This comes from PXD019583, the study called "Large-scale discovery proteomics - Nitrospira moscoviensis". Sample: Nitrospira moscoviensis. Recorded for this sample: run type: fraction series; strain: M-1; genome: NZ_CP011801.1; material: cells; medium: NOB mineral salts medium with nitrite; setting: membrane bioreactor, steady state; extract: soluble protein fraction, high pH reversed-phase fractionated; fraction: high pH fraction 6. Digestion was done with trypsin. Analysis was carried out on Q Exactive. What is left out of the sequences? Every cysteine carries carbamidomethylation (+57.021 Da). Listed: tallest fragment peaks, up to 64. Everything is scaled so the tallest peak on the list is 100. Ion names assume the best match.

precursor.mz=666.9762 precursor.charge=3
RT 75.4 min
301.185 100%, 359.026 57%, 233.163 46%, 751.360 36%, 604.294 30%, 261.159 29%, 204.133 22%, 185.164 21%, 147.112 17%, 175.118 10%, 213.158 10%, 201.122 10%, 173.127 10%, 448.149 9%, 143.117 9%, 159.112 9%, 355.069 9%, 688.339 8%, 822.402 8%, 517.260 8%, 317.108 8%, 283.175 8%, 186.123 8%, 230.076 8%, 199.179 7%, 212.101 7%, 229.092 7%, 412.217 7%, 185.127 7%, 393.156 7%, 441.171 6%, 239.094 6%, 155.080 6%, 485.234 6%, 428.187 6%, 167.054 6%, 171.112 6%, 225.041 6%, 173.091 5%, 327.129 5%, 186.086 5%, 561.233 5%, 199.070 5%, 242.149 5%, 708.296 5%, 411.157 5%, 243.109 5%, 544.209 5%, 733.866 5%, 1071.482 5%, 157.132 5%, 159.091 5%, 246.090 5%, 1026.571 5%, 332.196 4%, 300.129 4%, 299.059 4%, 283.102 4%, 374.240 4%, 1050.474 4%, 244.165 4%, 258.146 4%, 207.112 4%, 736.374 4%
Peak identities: 301.185 -> y3, 751.360 -> y7, 604.294 -> y6, 204.133 -> y2, 147.112 -> y1, 201.122 -> b2, 173.127 -> a2, 448.149 -> internal-SDNM, 822.402 -> y8, 517.260 -> y5, 317.108 -> internal-SDN, 283.175 -> y3-H2O, 186.123 -> y2-H2O, 412.217 -> y4-H2O, 393.156 -> internal-NMF, 561.233 -> b5, 242.149 -> internal-LGA, 708.296 -> b6, 243.109 -> internal-GAN, 544.209 -> b5-NH3, 300.129 -> internal-ANN, 1050.474 -> y10
Matches: {"ISDNMFLGANNAFSSEPGK": "high, 99%"}
Modified residues: none
Chemical formula: C86H131N23O30S
Calculated monoisotopic mass: 1997.9153 Da
Cleavages seen: 11 of 18
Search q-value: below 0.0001
Protein: Aconitate hydratase A (acnA, A0A0K2G845)
Residues: 584-602
Protein's organism: Nitrospira moscoviensis
Neutral mass: 1997.907 Da